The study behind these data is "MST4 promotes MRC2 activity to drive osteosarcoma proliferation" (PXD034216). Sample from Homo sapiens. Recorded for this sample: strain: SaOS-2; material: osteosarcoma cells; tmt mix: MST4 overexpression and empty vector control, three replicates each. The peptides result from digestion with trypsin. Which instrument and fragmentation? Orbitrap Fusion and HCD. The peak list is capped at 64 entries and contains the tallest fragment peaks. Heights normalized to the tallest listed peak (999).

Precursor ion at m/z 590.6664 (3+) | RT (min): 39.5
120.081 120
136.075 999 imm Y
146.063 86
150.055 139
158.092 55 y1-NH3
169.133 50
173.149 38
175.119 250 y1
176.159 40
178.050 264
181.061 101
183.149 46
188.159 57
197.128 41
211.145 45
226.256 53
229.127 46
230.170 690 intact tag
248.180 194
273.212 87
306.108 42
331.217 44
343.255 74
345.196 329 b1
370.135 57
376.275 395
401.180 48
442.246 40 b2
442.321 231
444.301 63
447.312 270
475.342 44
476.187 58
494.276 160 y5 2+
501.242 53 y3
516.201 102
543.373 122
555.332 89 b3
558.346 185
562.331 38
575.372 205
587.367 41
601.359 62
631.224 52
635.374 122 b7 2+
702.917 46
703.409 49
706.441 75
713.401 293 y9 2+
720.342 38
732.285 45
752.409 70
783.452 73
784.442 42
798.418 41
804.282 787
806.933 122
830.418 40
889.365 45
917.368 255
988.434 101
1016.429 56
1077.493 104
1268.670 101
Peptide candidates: {"[TMT6plex]-DPLIDK[TMT6plex]EYYR": 0.99}
Precursor error: +0.5 ppm; Intensity explained: 35%; Backbone bonds with an ion: 6 of 9; From protein: Small ribosomal subunit protein uS7m (MRPS7, Q9Y2R9); Taxon: Homo sapiens